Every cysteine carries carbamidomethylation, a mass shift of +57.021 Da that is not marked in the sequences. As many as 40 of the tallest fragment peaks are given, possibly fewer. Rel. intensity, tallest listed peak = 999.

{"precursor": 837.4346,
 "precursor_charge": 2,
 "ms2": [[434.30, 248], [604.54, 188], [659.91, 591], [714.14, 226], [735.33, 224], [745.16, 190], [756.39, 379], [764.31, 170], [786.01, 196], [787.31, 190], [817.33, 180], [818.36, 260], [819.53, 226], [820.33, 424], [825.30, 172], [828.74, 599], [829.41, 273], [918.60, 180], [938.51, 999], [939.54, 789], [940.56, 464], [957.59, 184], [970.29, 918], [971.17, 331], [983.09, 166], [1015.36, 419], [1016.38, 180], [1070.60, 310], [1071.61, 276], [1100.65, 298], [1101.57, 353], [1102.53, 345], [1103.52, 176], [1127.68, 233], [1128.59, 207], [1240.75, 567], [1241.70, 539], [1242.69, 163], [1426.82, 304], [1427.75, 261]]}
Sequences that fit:
1. RAEEAAQGSGLGLWTK [90%]
PTMs: none
Backbone bonds with an ion: 6 of 15
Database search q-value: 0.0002
Protein: Uncharacterized protein (CHLRE_11g477850v5, A0A2K3D8G2)
Order not shown by the fragments: R1-Q7, G8-G10, T15-K16
Ion assignments: y3 +WTK at 434.30, y5 +GL at 604.54, y9 at 918.60, b7 at 756.39, b10 +GSG at 957.59, b11 +L at 1070.60, b12 +G at 1127.68, b13 +L at 1240.75, b14 +W at 1426.82, b14++ at 714.14, y11-NH3 at 1100.65, parent-H2O++ at 828.74, b12 13C at 1128.59, b13 13C at 1241.70, b14 13C at 1427.75

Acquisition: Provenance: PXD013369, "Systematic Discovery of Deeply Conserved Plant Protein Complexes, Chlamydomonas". Material from Chlamydomonas reinhardtii was analysed. Sample conditions: run type: fraction series; strain: UTEX 2337 (cell wall-less); material: whole cells; extract: nuclear extract (CelLytic PN kit); method: size exclusion fractionation (BioSep-SEC-s4000), Orbitrap Fusion; fraction: 27. Enzyme: trypsin. The fragment scans are low resolution (about ±0.5 m/z).